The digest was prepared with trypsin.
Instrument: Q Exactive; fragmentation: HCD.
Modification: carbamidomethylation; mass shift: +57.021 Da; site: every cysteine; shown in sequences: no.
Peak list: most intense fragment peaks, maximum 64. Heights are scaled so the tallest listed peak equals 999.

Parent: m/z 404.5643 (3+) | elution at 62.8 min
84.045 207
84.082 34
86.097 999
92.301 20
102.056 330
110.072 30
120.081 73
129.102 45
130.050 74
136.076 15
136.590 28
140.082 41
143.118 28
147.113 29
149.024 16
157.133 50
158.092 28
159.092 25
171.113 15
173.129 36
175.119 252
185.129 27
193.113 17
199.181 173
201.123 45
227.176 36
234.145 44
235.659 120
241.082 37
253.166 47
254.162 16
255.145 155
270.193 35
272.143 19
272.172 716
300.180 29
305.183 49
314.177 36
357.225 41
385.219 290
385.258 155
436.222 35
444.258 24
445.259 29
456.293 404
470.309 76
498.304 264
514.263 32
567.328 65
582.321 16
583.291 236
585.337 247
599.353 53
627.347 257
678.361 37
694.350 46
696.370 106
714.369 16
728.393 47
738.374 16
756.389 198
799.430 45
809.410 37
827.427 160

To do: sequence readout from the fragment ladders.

At charge 3+, a precursor m/z of 404.5643 gives a neutral mass of 1210.671 Da.

y ions read from the C-terminal end; the starting point is water plus a proton (19.018):
y1 175.119: +156.101 = R
y2 272.172: +97.053 = P
y3 385.258: +113.086 = L/I
y4 456.293: +71.035 = A
y5 585.337: +129.044 = E
From the end of the y ladder to the whole peptide (MH+): 626.34 = a gap (residues unknown)

b ladder as read from the N-terminus, with a proton (1.007) as the base:
b2 270.193: +269.186 = a gap (could be L/I + R, in either order)
b3 385.219: +115.026 = D
b4 498.304: +113.085 = L/I
b5 627.347: +129.043 = E
b6 756.389: +129.042 = E
b7 827.427: +71.038 = A
From the final b ion to the whole peptide (MH+ minus water): 366.24 = a gap (residues unknown)

From these steps alone: (269.186 Da)DLEEALPR. L stands for leucine or isoleucine, which have the same mass.

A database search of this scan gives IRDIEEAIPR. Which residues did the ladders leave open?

IR weighs 269.185, for the gap of 269.186.
Total: 1210.667 Da calculated, 1210.671 Da from the precursor.

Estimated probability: 0.99
Explained peaks: 86.097 immonium L/I, 272.172 y(2), 456.293 y(4), 102.056 immonium E, 385.219 b(3), 498.304 b(4), 627.347 b(5), 175.119 y(1), 585.337 y(5), 84.045 immonium E-H2O, 756.389 b(6), 827.427 b(7), 255.145 y(2)-NH3, 385.258 y(3), 696.370 y(6)-H2O, 470.309 a(4), 567.328 y(5)-H2O, 599.353 a(5), 157.133 int(AI-CO), 253.166 b(2)-NH3, 728.393 a(6), 799.430 a(7), 357.225 a(3), 809.410 b(7)-H2O, 314.177 b(5)(2+), 270.193 b(2), 514.263 int(RDIE), 158.092 y(1)-NH3, 136.590 y(2)(2+), 185.129 int(AI), 193.113 b(3)(2+), 254.162 y(2)-H2O, 738.374 b(6)-H2O